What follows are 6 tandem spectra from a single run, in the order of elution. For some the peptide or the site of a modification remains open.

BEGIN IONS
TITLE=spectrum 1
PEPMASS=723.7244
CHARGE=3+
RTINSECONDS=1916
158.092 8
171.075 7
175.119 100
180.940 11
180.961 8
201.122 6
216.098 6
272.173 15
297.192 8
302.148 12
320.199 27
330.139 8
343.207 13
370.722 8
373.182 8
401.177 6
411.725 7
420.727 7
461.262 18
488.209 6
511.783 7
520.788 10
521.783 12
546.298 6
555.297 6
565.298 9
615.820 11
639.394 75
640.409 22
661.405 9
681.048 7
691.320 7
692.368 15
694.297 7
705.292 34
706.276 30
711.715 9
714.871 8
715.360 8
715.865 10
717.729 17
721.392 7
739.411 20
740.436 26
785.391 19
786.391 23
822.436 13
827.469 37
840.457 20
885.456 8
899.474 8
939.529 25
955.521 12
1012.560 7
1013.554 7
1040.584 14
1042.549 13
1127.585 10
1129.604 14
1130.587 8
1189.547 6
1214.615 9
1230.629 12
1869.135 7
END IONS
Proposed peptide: ESRPGLVTVTSSQSTPAKAPR (99%)
Monoisotopic mass: 2168.1549 Da; Residues the ladder does not order: E1-R3, P4-V7, P16-K18
Annotated peaks: 158.09 [y1-NH3+] | 175.12 [y1+] | 201.12 [int(VT)] | 216.10 [int(SQ)] | 272.17 [y2+] | 297.19 [int(PAK)] | 320.20 [y6++] | 343.21 [y3+] | 370.72 [y7++] | 373.18 [b3+] | 411.73 [b8-H2O++] | 420.73 [b8++] | 461.26 [b9-H2O++] | 511.78 [b10-H2O++] | 520.79 [b10++] | 521.78 [y10++] | 555.30 [b11-H2O++] | 565.30 [y11++] | 615.82 [y12++] | 639.39 [y6+] | 715.36 [b14++] | 715.87 [y14++] | 717.73 [prec-H2O+++] | 721.39 [b7-H2O+] | 739.41 [b7+] | 740.44 [y7+] | 822.44 [b8-H2O+] | 827.47 [y8+] | 840.46 [b8+] | 939.53 [b9+] | 955.52 [y9+] | 1040.58 [b10+] | 1042.55 [y10+] | 1127.59 [b11+] | 1129.60 [y11+] | 1214.62 [b12+] | 1230.63 [y12+]

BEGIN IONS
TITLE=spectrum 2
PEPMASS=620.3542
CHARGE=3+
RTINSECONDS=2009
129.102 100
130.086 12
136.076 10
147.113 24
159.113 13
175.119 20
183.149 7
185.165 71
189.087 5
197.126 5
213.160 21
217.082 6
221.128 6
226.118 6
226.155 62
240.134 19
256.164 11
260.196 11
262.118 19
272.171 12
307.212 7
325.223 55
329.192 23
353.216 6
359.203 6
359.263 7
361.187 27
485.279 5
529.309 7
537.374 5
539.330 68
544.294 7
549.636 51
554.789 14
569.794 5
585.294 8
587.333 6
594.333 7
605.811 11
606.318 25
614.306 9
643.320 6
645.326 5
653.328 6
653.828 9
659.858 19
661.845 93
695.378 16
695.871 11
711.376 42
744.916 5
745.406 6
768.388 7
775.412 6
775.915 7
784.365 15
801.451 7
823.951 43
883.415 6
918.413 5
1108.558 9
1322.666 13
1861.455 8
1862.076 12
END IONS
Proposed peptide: VIPKVPSKNQNDPLPGR (99%)
Monoisotopic mass: 1858.0425 Da; Residues the ladder does not order: P6-S7, K8-Q10, N11-D12, P13-L14, P15-G16
Annotated peaks: 175.12 [y1+] | 185.17 [a2+] | 213.16 [b2+] | 325.22 [int(PKV)] | 329.19 [y3+] | 537.37 [b5+] | 539.33 [y5+] | 549.64 [y15+++] | 569.79 [y10++] | 587.33 [y16+++] | 653.33 [y12-NH3++] | 661.85 [y12++] | 711.38 [y13++] | 768.39 [y7+] | 775.41 [y14++] | 775.92 [y14++ isotope] | 823.95 [y15++] | 1322.67 [y12+]

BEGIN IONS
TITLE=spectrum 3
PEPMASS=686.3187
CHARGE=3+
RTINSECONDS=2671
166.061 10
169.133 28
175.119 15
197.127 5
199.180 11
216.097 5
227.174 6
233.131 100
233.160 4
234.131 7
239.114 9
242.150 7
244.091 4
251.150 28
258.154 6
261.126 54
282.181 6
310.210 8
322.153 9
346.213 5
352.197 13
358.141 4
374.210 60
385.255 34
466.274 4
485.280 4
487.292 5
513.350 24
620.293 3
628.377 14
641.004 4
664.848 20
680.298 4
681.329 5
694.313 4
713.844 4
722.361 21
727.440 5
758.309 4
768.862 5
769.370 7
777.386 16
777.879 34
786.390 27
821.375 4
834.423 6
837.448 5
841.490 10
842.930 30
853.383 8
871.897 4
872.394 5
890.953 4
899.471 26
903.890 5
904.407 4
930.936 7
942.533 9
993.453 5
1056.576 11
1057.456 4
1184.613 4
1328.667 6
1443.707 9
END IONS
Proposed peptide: IHTPMEYKGELASYDM[+15.9949]R (90%)
Monoisotopic mass: 2055.9394 Da; Residues the ladder does not order: I1-H2, P4-Y7, G9-L11, A12-D15
Annotated peaks: 175.12 [y1+] | 251.15 [b2+] | 258.15 [y2-CH4SO+] | 322.15 [y2+] | 352.20 [b3+] | 694.31 [y6-CH4SO+] | 758.31 [y6+] | 821.38 [y14-CH4SO++] | 853.38 [y14++] | 872.39 [b7+] | 993.45 [y9-CH4SO+] | 1057.46 [y9+]
Likely interfering peptide: M[+15.9949]ILIQDGSQNTNVDKPLR (3+, m/z 686.69): 261.13 [b2+] | 374.21 [b3+] | 385.26 [y3+] | 487.29 [b4+] | 513.35 [y4+] | 628.38 [y5+] | 727.44 [y6+] | 841.49 [y7+] | 942.53 [y8+] | 1056.58 [y9+] | 1443.71 [y13+]

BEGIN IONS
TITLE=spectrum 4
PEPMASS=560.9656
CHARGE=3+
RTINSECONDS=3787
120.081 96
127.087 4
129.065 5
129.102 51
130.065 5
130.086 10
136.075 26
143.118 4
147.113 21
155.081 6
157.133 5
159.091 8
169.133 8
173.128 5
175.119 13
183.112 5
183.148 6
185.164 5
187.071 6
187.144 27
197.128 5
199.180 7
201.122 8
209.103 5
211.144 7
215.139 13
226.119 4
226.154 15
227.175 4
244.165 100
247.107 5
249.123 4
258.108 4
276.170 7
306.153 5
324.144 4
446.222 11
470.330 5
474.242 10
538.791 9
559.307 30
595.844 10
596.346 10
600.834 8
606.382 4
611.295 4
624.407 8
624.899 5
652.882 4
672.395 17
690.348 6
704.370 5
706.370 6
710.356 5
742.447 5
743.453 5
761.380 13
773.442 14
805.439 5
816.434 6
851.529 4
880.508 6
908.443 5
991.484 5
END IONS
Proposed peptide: FKEVGEAFTILSDPK (99%)
Monoisotopic mass: 1679.8770 Da; Residues the ladder does not order: F1-K2, E3-E6, S12-D13
Annotated peaks: 120.08 [imm F] | 129.10 [y1-H2O+] | 130.09 [y1-NH3+] | 147.11 [y1+] | 173.13 [int(LS-CO)] | 183.11 [int(LS-H2O)] | 187.07 [int(GE)] | 187.14 [int(TI-CO)] | 197.13 [int(TI-H2O)] | 199.18 [int(IL-CO)] | 201.12 [int(LS)] | 215.14 [int(TI)] | 226.15 [y2-H2O+] | 227.18 [int(IL)] | 244.17 [y2+] | 249.12 [int(FT)] | 258.11 [int(GEA)] | 276.17 [b2+] | 446.22 [y4+] | 559.31 [y5+] | 672.40 [y6+] | 690.35 [b6+] | 710.36 [b13-H2O++] | 761.38 [b7+] | 773.44 [y7+] | 908.44 [b8+] | 991.48 [b9-H2O+]

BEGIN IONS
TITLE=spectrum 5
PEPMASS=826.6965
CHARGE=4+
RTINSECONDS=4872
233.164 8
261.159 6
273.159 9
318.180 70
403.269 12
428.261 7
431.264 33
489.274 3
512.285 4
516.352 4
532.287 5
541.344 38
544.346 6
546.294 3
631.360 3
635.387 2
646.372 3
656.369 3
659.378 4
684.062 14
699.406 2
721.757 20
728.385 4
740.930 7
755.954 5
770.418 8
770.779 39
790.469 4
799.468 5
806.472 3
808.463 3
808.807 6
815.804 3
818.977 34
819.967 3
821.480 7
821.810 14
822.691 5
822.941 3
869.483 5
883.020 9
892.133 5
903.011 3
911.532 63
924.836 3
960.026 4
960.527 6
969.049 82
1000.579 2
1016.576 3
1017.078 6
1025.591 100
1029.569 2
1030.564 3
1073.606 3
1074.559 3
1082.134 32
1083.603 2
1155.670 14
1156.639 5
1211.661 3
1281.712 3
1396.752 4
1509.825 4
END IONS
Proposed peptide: [-17.0265]-QGLLHVGDIIKEVNGHEVGNNPKELQELLK (60%) / other (40%)
Annotated peaks: 532.29 [b5+] | 631.36 [b6+] | 770.42 [b15-NH3++] | 892.13 [b25+++] | 924.84 [y25+++] | 1029.57 [b10+] | 1030.56 [b10+ isotope]

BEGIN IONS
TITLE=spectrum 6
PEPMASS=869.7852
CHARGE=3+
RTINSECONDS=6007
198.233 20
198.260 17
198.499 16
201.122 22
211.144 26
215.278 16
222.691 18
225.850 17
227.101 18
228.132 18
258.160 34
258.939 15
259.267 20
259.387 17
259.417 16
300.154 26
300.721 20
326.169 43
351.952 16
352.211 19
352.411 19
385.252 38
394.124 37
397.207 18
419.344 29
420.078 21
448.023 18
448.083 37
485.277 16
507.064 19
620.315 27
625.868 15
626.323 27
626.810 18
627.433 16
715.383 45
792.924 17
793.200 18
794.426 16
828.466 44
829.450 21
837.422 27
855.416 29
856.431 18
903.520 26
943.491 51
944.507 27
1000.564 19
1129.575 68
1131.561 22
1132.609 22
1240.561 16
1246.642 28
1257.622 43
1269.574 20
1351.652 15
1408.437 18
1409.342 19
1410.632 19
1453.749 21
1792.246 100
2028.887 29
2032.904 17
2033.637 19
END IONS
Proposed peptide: EGKPSWGLPIDAVQWDICNLPLR (90%)
Monoisotopic mass: 2606.3315 Da; Residues the ladder does not order: E1-L8, P9-A12, C18-L20, P21-R23
Annotated peaks: 300.15 [int(IDA)] | 326.17 [int(PID)] | 385.25 [y3+] | 397.21 [int(PIDA)] | 620.32 [y10-H2O++] | 626.32 [b12++] | 715.38 [y6+] | 828.47 [y7+] | 837.42 [b8-H2O+] | 855.42 [b8+] | 943.49 [y8+] | 1129.58 [y9+] | 1257.62 [y10+]

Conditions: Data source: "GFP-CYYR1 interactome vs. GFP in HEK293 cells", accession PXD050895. Sample origin: Homo sapiens. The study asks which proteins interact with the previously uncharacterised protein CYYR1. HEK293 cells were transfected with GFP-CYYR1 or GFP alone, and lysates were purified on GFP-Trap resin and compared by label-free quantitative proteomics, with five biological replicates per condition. Peptides were produced with trypsin as the protease. Spectra were acquired by HCD fragmentation; the instrument was Q Exactive HF-X.